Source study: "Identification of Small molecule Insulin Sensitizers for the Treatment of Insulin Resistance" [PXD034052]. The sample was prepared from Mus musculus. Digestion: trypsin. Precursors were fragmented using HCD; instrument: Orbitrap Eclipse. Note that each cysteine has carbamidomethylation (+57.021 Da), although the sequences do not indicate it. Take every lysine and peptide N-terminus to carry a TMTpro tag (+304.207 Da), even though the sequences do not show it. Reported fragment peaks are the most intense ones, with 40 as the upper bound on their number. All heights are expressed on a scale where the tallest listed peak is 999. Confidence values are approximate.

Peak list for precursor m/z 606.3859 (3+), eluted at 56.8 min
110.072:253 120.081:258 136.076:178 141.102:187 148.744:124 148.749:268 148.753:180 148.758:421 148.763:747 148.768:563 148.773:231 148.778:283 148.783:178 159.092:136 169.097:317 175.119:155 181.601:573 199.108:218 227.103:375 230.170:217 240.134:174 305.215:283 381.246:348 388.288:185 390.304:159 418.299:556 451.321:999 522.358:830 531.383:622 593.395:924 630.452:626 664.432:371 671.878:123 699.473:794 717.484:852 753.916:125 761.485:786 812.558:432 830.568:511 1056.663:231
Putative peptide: LLVSLPEPAAAK
Confidence in the match: 99%
Other contenders: -
Modified residues: only the fixed ones | Formula: C72[13C]14H147N15[15N]4O22 | Error: +2.2 ppm | Protein's organism: Mus musculus | Neutral mass: 1816.136 Da | Termini: one end was not made by the enzyme | Stretches of unproven order: P6-E7
Peak labels:
- 451.321: y1
- 593.395: y3
- 717.484: b4
- 522.358: y2
- 699.473: b4-H2O
- 761.485: y5
- 630.452: b3
- 531.383: b2
- 418.299: b1
- 830.568: b5
- 812.558: b5-H2O
- 227.103: internal PE
- 664.432: y4
- 381.246: y5^2
- 169.097: internal PA
- 305.215: whole tag
- 1056.663: b7
- 199.108: internal PE-CO
- 141.102: internal PA-CO
- 240.134: internal PAA
- 390.304: a1